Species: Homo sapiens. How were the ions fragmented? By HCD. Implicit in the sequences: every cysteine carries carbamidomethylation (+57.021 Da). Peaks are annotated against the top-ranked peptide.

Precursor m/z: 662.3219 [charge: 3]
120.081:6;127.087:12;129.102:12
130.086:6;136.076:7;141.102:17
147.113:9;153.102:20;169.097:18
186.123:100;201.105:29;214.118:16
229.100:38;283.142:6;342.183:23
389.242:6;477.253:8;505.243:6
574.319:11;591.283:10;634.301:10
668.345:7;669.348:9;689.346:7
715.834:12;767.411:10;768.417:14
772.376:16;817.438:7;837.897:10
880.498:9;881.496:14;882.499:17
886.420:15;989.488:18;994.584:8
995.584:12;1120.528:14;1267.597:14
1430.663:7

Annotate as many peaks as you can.
y1 +K (147.113); y3 +LE (389.242); y5 +GQ (574.319); y6 +D (689.346); y7 +K (817.438); y9 +GD (989.488); y10 +M (1120.528); y11 +F (1267.597); y11++ (634.301); y12 +Y (1430.663); y12++ (715.834); y13++ +L (772.376); y14++ +M (837.897); y15++ +P (886.420); y15+++ (591.283); b2 +NV (214.118); y1-H2O (129.102); y1-NH3 (130.086); a2 (186.123); int. PM-CO (201.105); int. PM (229.100); int. PML (342.183); immonium F (120.081); immonium Y (136.076)

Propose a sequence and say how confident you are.
- NVPMLYFMGDKDGQLEK, 99%